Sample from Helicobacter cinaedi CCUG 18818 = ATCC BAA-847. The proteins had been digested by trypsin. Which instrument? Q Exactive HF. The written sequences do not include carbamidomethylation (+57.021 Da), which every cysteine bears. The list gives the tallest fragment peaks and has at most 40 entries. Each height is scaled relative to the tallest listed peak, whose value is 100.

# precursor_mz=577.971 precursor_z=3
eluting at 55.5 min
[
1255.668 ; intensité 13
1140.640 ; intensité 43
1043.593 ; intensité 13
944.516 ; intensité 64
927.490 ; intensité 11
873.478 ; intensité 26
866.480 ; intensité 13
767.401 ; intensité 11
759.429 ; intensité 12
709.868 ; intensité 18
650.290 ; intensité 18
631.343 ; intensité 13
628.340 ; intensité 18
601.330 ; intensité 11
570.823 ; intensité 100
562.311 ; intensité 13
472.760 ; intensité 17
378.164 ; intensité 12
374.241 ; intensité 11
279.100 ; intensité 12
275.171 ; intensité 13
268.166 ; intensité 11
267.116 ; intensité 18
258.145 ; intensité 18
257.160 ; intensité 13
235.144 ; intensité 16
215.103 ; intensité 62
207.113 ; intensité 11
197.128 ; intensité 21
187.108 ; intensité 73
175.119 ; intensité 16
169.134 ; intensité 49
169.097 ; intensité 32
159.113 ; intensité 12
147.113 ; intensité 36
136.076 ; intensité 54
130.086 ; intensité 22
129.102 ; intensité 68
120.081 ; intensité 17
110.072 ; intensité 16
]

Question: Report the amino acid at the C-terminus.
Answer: The residue is lysine (K).

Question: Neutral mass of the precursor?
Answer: That works out to 1730.891 Da: (m/z − 1.00728) × 3.

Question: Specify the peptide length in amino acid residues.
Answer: It contains 15 residues.

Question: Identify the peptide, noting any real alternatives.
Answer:
1. VDVYDPVANKQEVQK	almost certain, 99%

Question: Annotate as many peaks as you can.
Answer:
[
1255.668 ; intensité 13 [y11+]
1140.640 ; intensité 43 [y10+]
1043.593 ; intensité 13 [y9+]
944.516 ; intensité 64 [y8+]
927.490 ; intensité 11 [y8-NH3+]
873.478 ; intensité 26 [y7+]
866.480 ; intensité 13 [n/a]
767.401 ; intensité 11 [n/a]
759.429 ; intensité 12 [y6+]
709.868 ; intensité 18 [y12++]
650.290 ; intensité 18 [n/a]
631.343 ; intensité 13 [y5+]
628.340 ; intensité 18 [y11++]
601.330 ; intensité 11 [n/a]
570.823 ; intensité 100 [y10++]
562.311 ; intensité 13 [y10-NH3++]
472.760 ; intensité 17 [y8++]
378.164 ; intensité 12 [DVY internal]
374.241 ; intensité 11 [y3+]
279.100 ; intensité 12 [YD internal]
275.171 ; intensité 13 [y2+]
268.166 ; intensité 11 [PVA internal]
267.116 ; intensité 18 [n/a]
258.145 ; intensité 18 [y2-NH3+]
257.160 ; intensité 13 [y2-H2O+]
235.144 ; intensité 16 [n/a]
215.103 ; intensité 62 [b2+]
207.113 ; intensité 11 [n/a]
197.128 ; intensité 21 [PV internal]
187.108 ; intensité 73 [a2+]
175.119 ; intensité 16 [n/a]
169.134 ; intensité 49 [PV-CO internal]
169.097 ; intensité 32 [n/a]
159.113 ; intensité 12 [n/a]
147.113 ; intensité 36 [y1+]
136.076 ; intensité 54 [imm Y]
130.086 ; intensité 22 [y1-NH3+]
129.102 ; intensité 68 [y1-H2O+]
120.081 ; intensité 17 [n/a]
110.072 ; intensité 16 [n/a]
]

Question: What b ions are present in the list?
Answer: b2.